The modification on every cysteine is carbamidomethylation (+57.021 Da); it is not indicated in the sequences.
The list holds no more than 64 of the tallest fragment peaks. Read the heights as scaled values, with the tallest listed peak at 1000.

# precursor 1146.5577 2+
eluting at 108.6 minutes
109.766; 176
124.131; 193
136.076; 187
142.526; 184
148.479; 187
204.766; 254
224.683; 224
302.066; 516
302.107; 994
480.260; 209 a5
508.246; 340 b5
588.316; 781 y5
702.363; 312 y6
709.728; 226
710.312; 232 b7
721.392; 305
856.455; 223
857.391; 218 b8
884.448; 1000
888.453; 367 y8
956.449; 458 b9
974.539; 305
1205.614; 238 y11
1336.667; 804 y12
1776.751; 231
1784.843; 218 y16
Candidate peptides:
#1 IADAHSDFVMGFISVNPASWK - 0.90
Mods: none
Formula: C105H154N26O30S
Mass error: -1.6 ppm
Intensity explained: 45%
Backbone bonds with an ion: 8 of 20
Neutral mass: 2291.101 Da
Order not shown by the fragments: I1-H5, S6-D7, G11-I13, S14-V15, P17-K21

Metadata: Sampled organism(s): Arabidopsis thaliana. Experimental condition: strain: Columbia-0; genotype: wild type. The protein sample was treated with trypsin for digestion. Acquisition details: instrument Q Exactive HF, fragmentation HCD.